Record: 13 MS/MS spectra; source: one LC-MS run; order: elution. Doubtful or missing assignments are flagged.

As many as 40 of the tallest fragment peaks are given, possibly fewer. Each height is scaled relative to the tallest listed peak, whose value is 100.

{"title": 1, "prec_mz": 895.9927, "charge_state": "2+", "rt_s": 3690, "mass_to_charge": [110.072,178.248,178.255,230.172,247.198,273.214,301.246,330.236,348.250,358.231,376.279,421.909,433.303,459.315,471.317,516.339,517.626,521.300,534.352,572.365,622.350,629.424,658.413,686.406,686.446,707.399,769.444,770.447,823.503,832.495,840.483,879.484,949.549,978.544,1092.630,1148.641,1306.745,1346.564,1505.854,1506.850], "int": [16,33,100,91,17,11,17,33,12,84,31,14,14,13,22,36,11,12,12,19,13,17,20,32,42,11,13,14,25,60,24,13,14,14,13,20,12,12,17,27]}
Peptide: [+229.1629]-QLTNM[+15.9949]AHGLGM[+15.9949]K[+229.1629]
P(correct): 90%
PTMs: a TMT 6/10/11-plex tag on the N-terminus, oxidation on M5, oxidation on M11 and a TMT 6/10/11-plex tag on K12
Precursor mass error: +6.9 ppm
Intensity explained: 51%
Species: Desulfitobacterium hafniense
Observed mass: 1789.971 Da
Ions assigned: 110.072 [H immonium] | 230.172 [cleaved tag] | 330.236 [a1] | 358.231 [b1] | 376.279 [y1] | 459.315 [y2-64] | 471.317 [b2] | 516.339 [y3-64] | 572.365 [b3] | 629.424 [y4-64] | 658.413 [a4] | 686.406 [b4] | 686.446 [y5-64] | 769.444 [b5-64] | 823.503 [y6-64] | 840.483 [b6-64]

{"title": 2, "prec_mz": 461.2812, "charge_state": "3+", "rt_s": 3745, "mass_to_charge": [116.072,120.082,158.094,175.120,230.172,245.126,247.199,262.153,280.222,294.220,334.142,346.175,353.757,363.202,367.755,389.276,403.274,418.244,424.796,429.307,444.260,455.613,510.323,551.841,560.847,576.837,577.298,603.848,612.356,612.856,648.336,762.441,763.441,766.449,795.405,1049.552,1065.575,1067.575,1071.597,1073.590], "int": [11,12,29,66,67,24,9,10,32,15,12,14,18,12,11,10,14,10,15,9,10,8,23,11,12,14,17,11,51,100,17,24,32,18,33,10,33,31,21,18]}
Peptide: [+229.1629]-K[+229.1629]FADVTSR
P(correct): 99%
PTMs: a TMT 6/10/11-plex tag on the N-terminus and a TMT 6/10/11-plex tag on K1
Precursor mass error: +6.3 ppm
Intensity explained: 46%
Species: Desulfitobacterium hafniense
Observed mass: 1380.822 Da
Ions assigned: 120.082 [F immonium] | 158.094 [y1-17] | 175.120 [y1] | 230.172 [cleaved tag] | 245.126 [y2-17] | 262.153 [y2] | 294.220 [b1^2] | 334.142 [FAD internal] | 346.175 [y3-17] | 363.202 [y3] | 367.755 [b2^2] | 403.274 [b3^2] | 444.260 [y4-18] | 510.323 [b5^2] | 551.841 [b6-18^2] | 560.847 [b6^2] | 577.298 [y5] | 648.336 [y6] | 795.405 [y7]

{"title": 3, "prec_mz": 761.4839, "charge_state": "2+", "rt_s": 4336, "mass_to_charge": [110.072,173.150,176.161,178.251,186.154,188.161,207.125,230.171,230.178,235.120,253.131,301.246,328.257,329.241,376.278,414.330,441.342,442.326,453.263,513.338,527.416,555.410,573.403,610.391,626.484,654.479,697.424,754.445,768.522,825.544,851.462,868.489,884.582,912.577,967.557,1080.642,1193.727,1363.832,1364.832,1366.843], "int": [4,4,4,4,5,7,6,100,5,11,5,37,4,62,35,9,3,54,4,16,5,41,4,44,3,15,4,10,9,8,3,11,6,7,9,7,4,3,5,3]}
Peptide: [+229.1629]-VILVNGSPHK[+229.1629]
P(correct): 99%
PTMs: a TMT 6/10/11-plex tag on the N-terminus and a TMT 6/10/11-plex tag on K10
Precursor mass error: +5.8 ppm
Intensity explained: 90%
Species: Desulfitobacterium hafniense
Observed mass: 1520.953 Da
Ions assigned: 110.072 [H immonium] | 207.125 [PH-28 internal] | 230.171 [cleaved tag] | 235.120 [PH internal] | 301.246 [a1] | 329.241 [b1] | 376.278 [y1] | 414.330 [a2] | 442.326 [b2] | 513.338 [y2] | 527.416 [a3] | 555.410 [b3] | 610.391 [y3] | 626.484 [a4] | 654.479 [b4] | 697.424 [y4] | 754.445 [y5] | 768.522 [b5] | 825.544 [b6] | 851.462 [y6-17] | 868.489 [y6] | 884.582 [a7] | 912.577 [b7] | 967.557 [y7] | 1080.642 [y8] | 1193.727 [y9]

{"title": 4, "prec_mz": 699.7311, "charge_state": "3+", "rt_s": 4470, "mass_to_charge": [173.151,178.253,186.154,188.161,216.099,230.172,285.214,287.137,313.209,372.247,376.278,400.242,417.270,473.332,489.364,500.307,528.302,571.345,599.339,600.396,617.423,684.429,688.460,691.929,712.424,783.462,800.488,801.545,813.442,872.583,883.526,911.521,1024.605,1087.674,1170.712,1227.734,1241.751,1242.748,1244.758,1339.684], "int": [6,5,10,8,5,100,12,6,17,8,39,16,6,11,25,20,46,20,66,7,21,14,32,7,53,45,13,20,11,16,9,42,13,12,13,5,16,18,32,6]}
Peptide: [+229.1629]-NGK[+229.1629]PAVSGDGGWGIAPR
P(correct): 60%
Competing matches: other [40%]
Observed mass: 2096.171 Da
Ions assigned: 230.172 [cleaved tag] | 813.442 [y8] | 1339.684 [y14]

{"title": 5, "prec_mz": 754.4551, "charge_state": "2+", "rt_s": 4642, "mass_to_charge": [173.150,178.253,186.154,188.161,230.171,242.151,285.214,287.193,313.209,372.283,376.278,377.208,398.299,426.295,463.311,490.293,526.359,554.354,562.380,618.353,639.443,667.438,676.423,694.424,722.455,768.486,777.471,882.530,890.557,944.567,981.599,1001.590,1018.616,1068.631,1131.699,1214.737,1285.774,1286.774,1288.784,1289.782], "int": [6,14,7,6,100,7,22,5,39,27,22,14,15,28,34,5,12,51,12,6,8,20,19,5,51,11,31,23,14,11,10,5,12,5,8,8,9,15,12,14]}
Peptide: [+229.1629]-M[+15.9949]IQITNVSK[+229.1629]
P(correct): 99%
PTMs: a TMT 6/10/11-plex tag on the N-terminus, oxidation on M1 and a TMT 6/10/11-plex tag on K9
Precursor mass error: +7.4 ppm
Intensity explained: 66%
Species: Desulfitobacterium hafniense
Observed mass: 1506.896 Da
Ions assigned: 230.171 [cleaved tag] | 376.278 [y1] | 377.208 [b1] | 426.295 [b2-64] | 463.311 [y2] | 490.293 [b2] | 554.354 [b3-64] | 562.380 [y3] | 618.353 [b3] | 667.438 [b4-64] | 676.423 [y4] | 722.455 [precursor-64^2] | 768.486 [b5-64] | 777.471 [y5] | 882.530 [b6-64] | 890.557 [y6] | 981.599 [b7-64] | 1001.590 [y7-17] | 1018.616 [y7] | 1068.631 [b8-64] | 1131.699 [y8]

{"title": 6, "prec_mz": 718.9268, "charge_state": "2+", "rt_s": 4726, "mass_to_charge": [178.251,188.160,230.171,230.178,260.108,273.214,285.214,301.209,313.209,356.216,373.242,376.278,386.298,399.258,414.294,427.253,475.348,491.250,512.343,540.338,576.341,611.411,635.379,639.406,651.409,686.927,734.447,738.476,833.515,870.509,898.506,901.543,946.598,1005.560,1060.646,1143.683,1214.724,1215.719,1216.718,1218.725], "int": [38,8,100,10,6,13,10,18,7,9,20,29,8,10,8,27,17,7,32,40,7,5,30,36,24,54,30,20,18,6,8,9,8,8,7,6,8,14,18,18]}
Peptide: [+229.1629]-M[+15.9949]NIVVC[+57.0215]VK[+229.1629]
P(correct): 99%
PTMs: a TMT 6/10/11-plex tag on the N-terminus, oxidation on M1, carbamidomethylation on C6 and a TMT 6/10/11-plex tag on K8
Precursor mass error: +6.5 ppm
Intensity explained: 58%
Observed mass: 1435.839 Da
Ions assigned: 230.171 [cleaved tag] | 376.278 [y1] | 427.253 [b2-64] | 475.348 [y2] | 491.250 [b2] | 540.338 [b3-64] | 576.341 [a3] | 635.379 [y3] | 639.406 [b4-64] | 686.927 [precursor-64^2] | 734.447 [y4] | 738.476 [b5-64] | 833.515 [y5] | 898.506 [b6-64] | 946.598 [y6] | 1060.646 [y7]

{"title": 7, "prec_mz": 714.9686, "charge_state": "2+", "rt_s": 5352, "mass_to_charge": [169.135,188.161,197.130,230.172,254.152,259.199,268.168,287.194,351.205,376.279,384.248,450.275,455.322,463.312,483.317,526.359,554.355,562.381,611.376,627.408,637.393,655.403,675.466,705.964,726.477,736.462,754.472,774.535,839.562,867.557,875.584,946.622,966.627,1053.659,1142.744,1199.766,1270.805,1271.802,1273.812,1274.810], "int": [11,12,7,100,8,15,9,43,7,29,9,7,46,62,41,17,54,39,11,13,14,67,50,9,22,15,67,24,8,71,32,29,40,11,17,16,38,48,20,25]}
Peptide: [+229.1629]-GPVATVLVSK[+229.1629]
P(correct): 99%
PTMs: a TMT 6/10/11-plex tag on the N-terminus and a TMT 6/10/11-plex tag on K10
Precursor mass error: +7.6 ppm
Intensity explained: 84%
Species: Desulfitobacterium hafniense
Observed mass: 1427.923 Da
Ions assigned: 169.135 [PV-28 internal] | 197.130 [PV internal] | 230.172 [cleaved tag] | 259.199 [a1] | 268.168 [PVA internal] | 287.194 [b1] | 376.279 [y1] | 384.248 [b2] | 455.322 [a3] | 463.312 [y2] | 483.317 [b3] | 526.359 [a4] | 554.355 [b4] | 562.381 [y3] | 627.408 [a5] | 637.393 [b5-18] | 655.403 [b5] | 675.466 [y4] | 705.964 [precursor-18^2] | 726.477 [a6] | 736.462 [b6-18] | 754.472 [b6] | 774.535 [y5] | 839.562 [a7] | 867.557 [b7] | 875.584 [y6] | 946.622 [y7] | 966.627 [b8] | 1053.659 [b9] | 1142.744 [y9]

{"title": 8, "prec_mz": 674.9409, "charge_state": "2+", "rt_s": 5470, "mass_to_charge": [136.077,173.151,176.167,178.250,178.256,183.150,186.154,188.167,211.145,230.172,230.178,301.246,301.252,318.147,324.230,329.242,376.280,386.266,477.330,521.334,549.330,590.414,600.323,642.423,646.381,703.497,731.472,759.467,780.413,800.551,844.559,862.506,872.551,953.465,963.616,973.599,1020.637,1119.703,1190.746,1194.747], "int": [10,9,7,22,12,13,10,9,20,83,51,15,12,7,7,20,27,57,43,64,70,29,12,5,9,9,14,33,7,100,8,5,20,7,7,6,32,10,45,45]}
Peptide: [+229.1629]-VGYPLITK[+229.1629]
P(correct): 99%
PTMs: a TMT 6/10/11-plex tag on the N-terminus and a TMT 6/10/11-plex tag on K8
Precursor mass error: +10.4 ppm
Intensity explained: 72%
Species: Desulfitobacterium hafniense
Observed mass: 1347.867 Da
Ions assigned: 136.077 [Y immonium] | 183.150 [PL-28 internal] | 211.145 [PL internal] | 230.172 [cleaved tag] | 301.246 [a1] | 318.147 [GYP internal] | 324.230 [PLI internal] | 329.242 [b1] | 376.280 [y1] | 386.266 [b2] | 477.330 [y2] | 521.334 [a3] | 549.330 [b3] | 590.414 [y3] | 646.381 [b4] | 703.497 [y4] | 731.472 [a5] | 759.467 [b5] | 800.551 [y5] | 844.559 [a6] | 872.551 [b6] | 963.616 [y6] | 973.599 [b7] | 1020.637 [y7]

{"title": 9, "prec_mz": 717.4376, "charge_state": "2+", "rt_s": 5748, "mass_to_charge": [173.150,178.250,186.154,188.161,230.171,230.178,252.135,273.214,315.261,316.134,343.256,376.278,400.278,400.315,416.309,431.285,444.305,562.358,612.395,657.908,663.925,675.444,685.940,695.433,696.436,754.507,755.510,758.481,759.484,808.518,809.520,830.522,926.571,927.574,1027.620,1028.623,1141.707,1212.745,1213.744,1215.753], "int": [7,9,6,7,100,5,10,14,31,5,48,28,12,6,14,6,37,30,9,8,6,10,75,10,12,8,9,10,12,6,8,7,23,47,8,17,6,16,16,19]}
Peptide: [+229.1629]-LTPAM[+15.9949]IWK[+229.1629]
P(correct): 99%
PTMs: a TMT 6/10/11-plex tag on the N-terminus, oxidation on M5 and a TMT 6/10/11-plex tag on K8
Precursor mass error: +6.2 ppm
Intensity explained: 52%
Species: Desulfitobacterium hafniense
Observed mass: 1432.861 Da
Ions assigned: 230.171 [cleaved tag] | 315.261 [a1] | 316.134 [PAM[+15.9949] internal] | 343.256 [b1] | 376.278 [y1] | 416.309 [a2] | 444.305 [b2] | 562.358 [y2] | 612.395 [b4] | 675.444 [y3] | 695.433 [b5-64] | 758.481 [y4-64] | 808.518 [b6-64] | 926.571 [y6-64] | 1027.620 [y7-64]

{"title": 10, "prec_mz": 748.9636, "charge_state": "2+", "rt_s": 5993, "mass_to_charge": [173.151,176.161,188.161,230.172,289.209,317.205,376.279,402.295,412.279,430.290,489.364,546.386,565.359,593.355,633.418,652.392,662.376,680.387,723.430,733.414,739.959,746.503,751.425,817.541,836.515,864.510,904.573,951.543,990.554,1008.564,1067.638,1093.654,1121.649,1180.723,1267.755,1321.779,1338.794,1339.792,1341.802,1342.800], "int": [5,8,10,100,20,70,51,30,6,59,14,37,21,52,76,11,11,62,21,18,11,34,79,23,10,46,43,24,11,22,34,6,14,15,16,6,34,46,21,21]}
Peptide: [+229.1629]-SLYSAISGLK[+229.1629]
P(correct): 99%
PTMs: a TMT 6/10/11-plex tag on the N-terminus and a TMT 6/10/11-plex tag on K10
Precursor mass error: +7.4 ppm
Intensity explained: 86%
Species: Desulfitobacterium hafniense
Observed mass: 1495.913 Da
Ions assigned: 230.172 [cleaved tag] | 289.209 [a1] | 317.205 [b1] | 376.279 [y1] | 402.295 [a2] | 412.279 [b2-18] | 430.290 [b2] | 489.364 [y2] | 546.386 [y3] | 565.359 [a3] | 593.355 [b3] | 633.418 [y4] | 652.392 [a4] | 662.376 [b4-18] | 680.387 [b4] | 723.430 [a5] | 733.414 [b5-18] | 739.959 [precursor-18^2] | 746.503 [y5] | 751.425 [b5] | 817.541 [y6] | 836.515 [a6] | 864.510 [b6] | 904.573 [y7] | 951.543 [b7] | 990.554 [b8-18] | 1008.564 [b8] | 1067.638 [y8] | 1093.654 [a9] | 1121.649 [b9] | 1180.723 [y9]

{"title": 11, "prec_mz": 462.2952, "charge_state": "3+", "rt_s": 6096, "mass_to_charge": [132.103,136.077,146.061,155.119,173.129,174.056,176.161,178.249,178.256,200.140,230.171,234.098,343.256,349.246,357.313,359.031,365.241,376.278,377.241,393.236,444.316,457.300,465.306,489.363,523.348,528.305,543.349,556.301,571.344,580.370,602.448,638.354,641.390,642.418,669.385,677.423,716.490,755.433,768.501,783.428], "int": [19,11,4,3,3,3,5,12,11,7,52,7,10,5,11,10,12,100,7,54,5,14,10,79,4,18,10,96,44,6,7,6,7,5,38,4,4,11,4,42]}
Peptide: [+229.1629]-YYINILK[+229.1629]
P(correct): 99%
PTMs: a TMT 6/10/11-plex tag on the N-terminus and a TMT 6/10/11-plex tag on K7
Precursor mass error: +7.6 ppm
Intensity explained: 70%
Species: Desulfitobacterium hafniense
Observed mass: 1383.864 Da
Ions assigned: 136.077 [Y immonium] | 230.171 [cleaved tag] | 365.241 [a1] | 376.278 [y1] | 393.236 [b1] | 489.363 [y2] | 528.305 [a2] | 556.301 [b2] | 602.448 [y3] | 641.390 [a3] | 669.385 [b3] | 716.490 [y4] | 755.433 [a4] | 783.428 [b4]

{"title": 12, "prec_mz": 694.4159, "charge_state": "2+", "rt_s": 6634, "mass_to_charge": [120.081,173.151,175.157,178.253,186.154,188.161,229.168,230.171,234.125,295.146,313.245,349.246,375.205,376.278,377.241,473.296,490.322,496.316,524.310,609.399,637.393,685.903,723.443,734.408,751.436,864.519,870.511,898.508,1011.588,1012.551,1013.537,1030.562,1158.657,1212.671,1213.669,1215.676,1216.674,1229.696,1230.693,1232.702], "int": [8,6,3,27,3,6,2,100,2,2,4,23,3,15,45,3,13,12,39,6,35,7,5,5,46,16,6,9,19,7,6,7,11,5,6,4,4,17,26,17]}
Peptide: [+229.1629]-FFLNFNK[+229.1629]
P(correct): 99%
PTMs: a TMT 6/10/11-plex tag on the N-terminus and a TMT 6/10/11-plex tag on K7
Precursor mass error: +7.7 ppm
Intensity explained: 72%
Species: Desulfitobacterium hafniense
Observed mass: 1386.817 Da
Ions assigned: 120.081 [F immonium] | 230.171 [cleaved tag] | 349.246 [a1] | 375.205 [FLN internal] | 376.278 [y1] | 377.241 [b1] | 473.296 [y2-17] | 490.322 [y2] | 496.316 [a2] | 524.310 [b2] | 609.399 [a3] | 637.393 [b3] | 685.903 [precursor-17^2] | 723.443 [a4] | 734.408 [b4-17] | 751.436 [b4] | 864.519 [y5] | 870.511 [a5] | 898.508 [b5] | 1011.588 [y6] | 1012.551 [b6]

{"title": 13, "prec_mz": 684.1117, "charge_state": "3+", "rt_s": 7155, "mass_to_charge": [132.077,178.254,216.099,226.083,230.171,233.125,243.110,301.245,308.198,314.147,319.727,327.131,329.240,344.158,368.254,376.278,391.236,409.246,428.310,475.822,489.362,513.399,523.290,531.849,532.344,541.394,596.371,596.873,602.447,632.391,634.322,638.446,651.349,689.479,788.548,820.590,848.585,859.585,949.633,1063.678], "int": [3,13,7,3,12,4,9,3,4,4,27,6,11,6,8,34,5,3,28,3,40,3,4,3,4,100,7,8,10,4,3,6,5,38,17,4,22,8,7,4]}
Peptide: [+229.1629]-VVLPPLTNQAVSLIK[+229.1629]
P(correct): 99%
PTMs: a TMT 6/10/11-plex tag on the N-terminus and a TMT 6/10/11-plex tag on K15
Precursor mass error: +8.1 ppm
Intensity explained: 80%
Species: Desulfitobacterium hafniense
Observed mass: 2049.313 Da
Ions assigned: 216.099 [TN internal] | 230.171 [cleaved tag] | 243.110 [NQ internal] | 301.245 [a1] | 308.198 [LPP internal] | 314.147 [NQA internal] | 329.240 [b1] | 344.158 [TNQ internal] | 376.278 [y1] | 409.246 [PPLT internal] | 428.310 [b2] | 489.362 [y2] | 513.399 [a3] | 523.290 [PPLTN internal] | 541.394 [b3] | 602.447 [y3] | 638.446 [b4] | 651.349 [PPLTNQ internal] | 689.479 [y4] | 788.548 [y5] | 820.590 [a6] | 848.585 [b6] | 859.585 [y6] | 949.633 [b7] | 1063.678 [b8]

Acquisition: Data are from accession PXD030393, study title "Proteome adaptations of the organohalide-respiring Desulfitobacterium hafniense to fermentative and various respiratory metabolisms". organism=Desulfitobacterium hafniense DCB-2. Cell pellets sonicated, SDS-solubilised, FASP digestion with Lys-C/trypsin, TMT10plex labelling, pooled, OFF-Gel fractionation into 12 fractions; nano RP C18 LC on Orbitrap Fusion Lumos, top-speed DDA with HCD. Recorded for this sample: strain: DCB-2; material: cells; extract: OFF-Gel peptide fraction; fraction: 12. Protease: trypsin. The peptide ions were fragmented by HCD; the mass spectrometer was Orbitrap Fusion Lumos.